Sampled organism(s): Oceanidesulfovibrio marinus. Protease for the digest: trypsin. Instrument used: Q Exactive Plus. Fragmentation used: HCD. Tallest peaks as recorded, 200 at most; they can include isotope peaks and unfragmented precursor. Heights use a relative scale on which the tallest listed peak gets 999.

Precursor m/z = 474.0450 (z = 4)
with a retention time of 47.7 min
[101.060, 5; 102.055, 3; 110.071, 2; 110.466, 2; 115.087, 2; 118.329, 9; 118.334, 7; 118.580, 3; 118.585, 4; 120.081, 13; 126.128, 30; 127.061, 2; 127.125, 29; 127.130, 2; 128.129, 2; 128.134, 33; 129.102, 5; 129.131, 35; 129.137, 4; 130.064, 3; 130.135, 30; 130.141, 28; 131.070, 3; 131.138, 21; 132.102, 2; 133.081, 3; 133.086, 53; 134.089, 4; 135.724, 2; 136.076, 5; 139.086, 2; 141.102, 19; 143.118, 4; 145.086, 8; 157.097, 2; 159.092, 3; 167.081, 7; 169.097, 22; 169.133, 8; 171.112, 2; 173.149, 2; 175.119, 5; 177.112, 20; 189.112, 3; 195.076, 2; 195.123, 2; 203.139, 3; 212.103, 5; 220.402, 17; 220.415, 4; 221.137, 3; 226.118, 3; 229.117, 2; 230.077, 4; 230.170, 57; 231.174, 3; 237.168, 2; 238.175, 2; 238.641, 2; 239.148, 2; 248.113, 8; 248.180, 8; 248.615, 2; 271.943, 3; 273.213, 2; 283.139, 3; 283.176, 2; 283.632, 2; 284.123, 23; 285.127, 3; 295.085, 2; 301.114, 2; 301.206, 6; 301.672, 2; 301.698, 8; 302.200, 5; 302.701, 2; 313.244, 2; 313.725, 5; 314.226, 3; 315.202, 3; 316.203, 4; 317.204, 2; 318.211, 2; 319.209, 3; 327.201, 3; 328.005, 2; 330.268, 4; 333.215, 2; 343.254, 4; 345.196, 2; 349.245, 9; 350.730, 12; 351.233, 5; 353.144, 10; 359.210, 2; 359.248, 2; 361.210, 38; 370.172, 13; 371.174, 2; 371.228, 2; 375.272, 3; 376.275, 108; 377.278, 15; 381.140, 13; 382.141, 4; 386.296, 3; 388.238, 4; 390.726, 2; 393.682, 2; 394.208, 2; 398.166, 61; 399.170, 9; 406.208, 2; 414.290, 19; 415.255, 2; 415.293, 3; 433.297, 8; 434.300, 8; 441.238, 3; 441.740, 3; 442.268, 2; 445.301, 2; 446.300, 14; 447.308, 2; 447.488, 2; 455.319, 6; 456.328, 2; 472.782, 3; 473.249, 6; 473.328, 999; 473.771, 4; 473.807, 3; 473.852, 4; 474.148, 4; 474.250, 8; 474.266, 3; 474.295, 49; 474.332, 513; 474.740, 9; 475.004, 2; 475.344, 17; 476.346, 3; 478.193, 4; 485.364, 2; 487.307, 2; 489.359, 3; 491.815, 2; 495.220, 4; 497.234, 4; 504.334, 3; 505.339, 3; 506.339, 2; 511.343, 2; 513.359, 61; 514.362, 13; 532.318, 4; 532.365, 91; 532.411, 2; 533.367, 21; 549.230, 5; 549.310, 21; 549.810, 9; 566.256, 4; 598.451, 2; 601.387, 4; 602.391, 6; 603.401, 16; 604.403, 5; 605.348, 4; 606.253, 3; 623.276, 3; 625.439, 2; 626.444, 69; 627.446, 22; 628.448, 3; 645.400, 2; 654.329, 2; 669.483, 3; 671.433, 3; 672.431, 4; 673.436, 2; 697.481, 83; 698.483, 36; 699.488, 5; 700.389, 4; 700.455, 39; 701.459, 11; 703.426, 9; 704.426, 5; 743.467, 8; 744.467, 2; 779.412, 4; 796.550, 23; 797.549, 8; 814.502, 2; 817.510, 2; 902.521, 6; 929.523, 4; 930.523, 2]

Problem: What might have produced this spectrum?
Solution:
  (+229.16)-ALVLAVPADNPAGVK(+229.16) - almost certain

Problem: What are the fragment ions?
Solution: 126.128 reporter; 127.125 reporter; 127.130 reporter; 128.129 reporter; 128.134 reporter; 129.102 int GV-CO; 129.131 reporter; 129.137 reporter; 130.135 reporter; 130.141 reporter; 131.138 reporter; 141.102 int PA-CO; 143.118 int AV-CO; 157.097 int GV; 169.097 int PA; 171.112 int AV; 212.103 int NP; 226.118 int PAG; 230.077 int DN; 230.170 intact tag; 231.174 intact tag 13C; 238.175 y(2)^2; 273.213 a(1); 283.139 int NPA; 284.123 int PAD; 285.127 int PAD 13C; 301.114 int ADN; 301.206 b(1); 350.730 y(5)^2; 351.233 y(5)^2 13C; 359.248 y(1)-NH3; 376.275 y(1); 377.278 y(1) 13C; 386.296 a(2); 398.166 int PADN; 399.170 int PADN 13C; 414.290 b(2); 415.293 b(2) 13C; 485.364 a(3); 495.220 int PADNP; 513.359 b(3); 514.362 b(3) 13C; 532.365 y(3); 533.367 y(3) 13C; 549.310 y(9)^2; 549.810 y(9)^2 13C; 566.256 int PADNPA; 598.451 a(4); 603.401 y(4); 604.403 y(4) 13C; 626.444 b(4); 627.446 b(4) 13C; 628.448 b(4) 13C2; 669.483 a(5); 697.481 b(5); 698.483 b(5) 13C; 699.488 b(5) 13C2; 700.455 y(5); 701.459 y(5) 13C; 796.550 b(6); 797.549 b(6) 13C; 814.502 y(6); 929.523 y(7); 930.523 y(7) 13C

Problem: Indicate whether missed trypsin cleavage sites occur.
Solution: No.

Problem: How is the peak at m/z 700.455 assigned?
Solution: m/z 700.455 is y(5): the last 5 residues (PAGVK), charge 1+.

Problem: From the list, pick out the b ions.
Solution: b1, b2, b3, b4, b5 and b6.

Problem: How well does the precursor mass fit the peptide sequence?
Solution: Taking 474.0448 as the calculated m/z, the error equals +0.4 ppm.